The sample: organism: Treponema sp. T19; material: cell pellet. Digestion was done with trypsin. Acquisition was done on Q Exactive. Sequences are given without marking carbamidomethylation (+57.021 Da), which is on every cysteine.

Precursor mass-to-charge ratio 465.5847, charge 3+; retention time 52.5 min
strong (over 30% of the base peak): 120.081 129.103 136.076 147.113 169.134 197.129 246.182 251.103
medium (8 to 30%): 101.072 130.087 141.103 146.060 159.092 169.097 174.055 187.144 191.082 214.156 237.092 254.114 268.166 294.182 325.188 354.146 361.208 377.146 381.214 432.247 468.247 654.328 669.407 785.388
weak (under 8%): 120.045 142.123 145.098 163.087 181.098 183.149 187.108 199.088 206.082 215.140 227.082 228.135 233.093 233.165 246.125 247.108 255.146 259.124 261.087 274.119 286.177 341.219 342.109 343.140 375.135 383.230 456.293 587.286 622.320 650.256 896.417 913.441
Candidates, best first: {"ITAPVQYW(+3.99)ADVK": "probable"}
Modified residues: oxidation to kynurenine on W8; Elemental formula: C65H99N15O19; Calculated mass: 1393.7242 Da; Bonds covered: 10 of 11
Identified fragments:
147.113 y1
246.182 y2
361.208 y3
432.247 y4
622.320 y5
785.388 y6
913.441 y7
215.140 b2
286.177 b3
383.230 b4
129.103 y1-H2O
130.087 y1-NH3
896.417 y7-NH3
197.129 b2-H2O
268.166 b3-H2O
187.144 a2
141.103 int. AP-CO
169.097 int. AP
228.135 int. VQ
325.188 int. PVQ
354.146 int. YW(+3.99)
377.146 int. W(+3.99)AD
101.072 immonium Q
136.076 immonium Y
159.092 immonium W